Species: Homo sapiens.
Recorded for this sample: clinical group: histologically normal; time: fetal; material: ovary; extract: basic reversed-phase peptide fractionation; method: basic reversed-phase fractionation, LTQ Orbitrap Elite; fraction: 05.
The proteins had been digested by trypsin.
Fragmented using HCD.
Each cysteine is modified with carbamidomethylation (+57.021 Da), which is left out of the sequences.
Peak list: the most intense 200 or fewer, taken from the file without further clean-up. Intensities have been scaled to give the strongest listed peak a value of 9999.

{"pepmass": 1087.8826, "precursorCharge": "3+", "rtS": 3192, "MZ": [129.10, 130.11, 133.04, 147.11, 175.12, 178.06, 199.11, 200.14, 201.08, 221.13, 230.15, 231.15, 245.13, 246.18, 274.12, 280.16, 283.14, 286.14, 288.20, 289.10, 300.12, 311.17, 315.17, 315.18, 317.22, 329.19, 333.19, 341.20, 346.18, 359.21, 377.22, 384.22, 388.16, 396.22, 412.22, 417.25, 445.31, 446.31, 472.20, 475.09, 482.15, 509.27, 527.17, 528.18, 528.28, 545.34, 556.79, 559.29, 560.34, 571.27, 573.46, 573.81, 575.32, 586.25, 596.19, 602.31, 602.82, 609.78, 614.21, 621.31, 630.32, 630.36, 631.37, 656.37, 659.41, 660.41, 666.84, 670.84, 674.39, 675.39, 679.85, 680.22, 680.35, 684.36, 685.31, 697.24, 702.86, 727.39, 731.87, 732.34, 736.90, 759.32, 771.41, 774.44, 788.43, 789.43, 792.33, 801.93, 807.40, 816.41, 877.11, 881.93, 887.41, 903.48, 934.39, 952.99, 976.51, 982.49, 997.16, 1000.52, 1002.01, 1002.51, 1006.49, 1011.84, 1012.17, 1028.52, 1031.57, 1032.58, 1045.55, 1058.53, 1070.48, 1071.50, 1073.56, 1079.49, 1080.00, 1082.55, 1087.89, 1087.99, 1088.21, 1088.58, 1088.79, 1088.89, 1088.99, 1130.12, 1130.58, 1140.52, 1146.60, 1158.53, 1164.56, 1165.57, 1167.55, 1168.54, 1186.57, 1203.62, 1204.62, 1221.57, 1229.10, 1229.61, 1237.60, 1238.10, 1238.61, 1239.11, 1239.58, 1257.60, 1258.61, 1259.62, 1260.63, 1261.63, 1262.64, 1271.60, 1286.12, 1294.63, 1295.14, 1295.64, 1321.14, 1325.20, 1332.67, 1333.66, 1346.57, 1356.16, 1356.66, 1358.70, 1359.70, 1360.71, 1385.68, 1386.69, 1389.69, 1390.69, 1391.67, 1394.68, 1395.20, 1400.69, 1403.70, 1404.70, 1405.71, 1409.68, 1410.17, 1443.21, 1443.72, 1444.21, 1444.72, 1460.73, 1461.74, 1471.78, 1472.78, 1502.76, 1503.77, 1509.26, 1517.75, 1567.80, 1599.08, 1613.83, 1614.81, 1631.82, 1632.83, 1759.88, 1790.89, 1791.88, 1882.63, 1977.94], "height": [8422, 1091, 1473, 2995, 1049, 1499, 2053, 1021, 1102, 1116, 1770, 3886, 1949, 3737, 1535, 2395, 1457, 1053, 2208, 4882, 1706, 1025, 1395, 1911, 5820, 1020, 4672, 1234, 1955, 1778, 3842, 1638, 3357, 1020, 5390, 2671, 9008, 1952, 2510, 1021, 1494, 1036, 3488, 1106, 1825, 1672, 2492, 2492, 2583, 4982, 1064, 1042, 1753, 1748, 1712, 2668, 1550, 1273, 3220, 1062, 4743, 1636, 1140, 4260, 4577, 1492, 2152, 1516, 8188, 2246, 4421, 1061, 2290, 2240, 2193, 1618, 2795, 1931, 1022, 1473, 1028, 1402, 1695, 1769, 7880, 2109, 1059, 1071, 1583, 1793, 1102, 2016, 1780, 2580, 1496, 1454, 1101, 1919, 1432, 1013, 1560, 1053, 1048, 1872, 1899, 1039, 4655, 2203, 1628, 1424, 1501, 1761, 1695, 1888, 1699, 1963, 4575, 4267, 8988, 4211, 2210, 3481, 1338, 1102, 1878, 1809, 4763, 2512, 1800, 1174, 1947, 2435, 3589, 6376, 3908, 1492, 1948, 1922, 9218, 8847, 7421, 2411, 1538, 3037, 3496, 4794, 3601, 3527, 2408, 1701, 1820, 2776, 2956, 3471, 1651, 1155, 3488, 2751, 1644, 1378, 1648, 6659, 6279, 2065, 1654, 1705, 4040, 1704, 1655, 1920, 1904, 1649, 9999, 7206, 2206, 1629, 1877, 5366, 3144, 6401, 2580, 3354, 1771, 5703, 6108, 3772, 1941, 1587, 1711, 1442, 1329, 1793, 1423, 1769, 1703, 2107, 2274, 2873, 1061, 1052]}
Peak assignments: 147.11: y1 +K, 246.18: y2 +V, 317.22: y3 +A, 445.31: y4 +K, 560.34: y5 +D, 659.41: y6 +V, 774.44: y7 +D, 903.48: y8 +E, 1031.57: y9 +K, 1146.60: y10 +D, 573.81: y10^2, 1203.62: y11 +G, 602.31: y11^2, 1332.67: y12 +E, 666.84: y12^2, 1403.70: y13 +A, 1502.76: y14 +V, 1002.01: y18^2, 1237.60: y23^2, 1294.63: y24^2 +N, 1394.68: y26^2 +TV, 1443.21: y27^2 +P, 230.15: b2 +KT, 377.22: b3 +F, 575.32: b5 +PT, 674.39: b6 +V, 788.43: b7 +N, 1073.56: b10 +PST, 1130.58: b11 +G, 1259.62: b12 +E, 630.32: b12^2, 1358.70: b13 +V, 679.85: b13^2, 1471.78: b14 +I, 1631.82: b15 +C, 816.41: b15^2, 1759.88: b16 +Q, 1058.53: b20^2, 129.10: y1-H2O, 1385.68: y13-H2O, 1386.69: y13-NH3, 887.41: y16-NH3^2, 1229.10: y23-NH3^2, 1286.12: y24-NH3^2, 359.21: b3-H2O, 656.37: b6-H2O, 771.41: b7-NH3, 528.28: b10-H2O^2, 556.79: b11-H2O^2, 621.31: b12-H2O^2, 670.84: b13-H2O^2, 727.39: b14-H2O^2, 807.40: b15-H2O^2, 1087.89: precursor^3, 199.11: internal PT, 200.14: internal KA, 245.13: internal FP, 274.12: internal IC, 286.14: internal PST, 289.10: internal CQ, 311.17: internal VNP, 315.17: internal TVN, 346.18: internal TFP, 388.16: internal CQV, 412.22: internal PTVN, 472.20: internal PSTGE, 509.27: internal PTVNP, 571.27: internal PSTGEV, 133.04: Imm-C(cam), 130.11: y1-H2O+i, 446.31: y4+i, 602.82: y11^2+i, 660.41: y6+i, 675.39: b6+i, 680.35: b13^2+i, 789.43: b7+i, 1002.51: y18^2+i, 1032.58: y9+i, 1088.21: precursor^3+i, 1204.62: y11+i, 1229.61: y23-NH3^2+i, 1238.10: y23^2+i, 1238.61: y23^2+2i, 1239.11: y23^2+3i, 1260.63: b12+i, 1261.63: b12+2i, 1262.64: b12+3i, 1295.14: y24^2+i, 1295.64: y24^2+2i, 1333.66: y12+i, 1359.70: b13+i, 1360.71: b13+2i, 1404.70: y13+i, 1405.71: y13+2i, 1443.72: y27^2+i, 1444.21: y27^2+2i, 1444.72: y27^2+3i, 1472.78: b14+i, 1503.77: y14+i, 1632.83: b15+i
Top candidate: KTFPTVNPSTGEVICQVAEGDKEDVDKAVK (confidence 0.99)
Modifications: only the fixed ones
Chemical formula: C140H229N37O50S
Error: +0.8 ppm
Cleavages seen: 26 of 29
Source protein: Aldehyde dehydrogenase, mitochondrial (ALDH2, P05091)
Precursor neutral mass: 3260.626 Da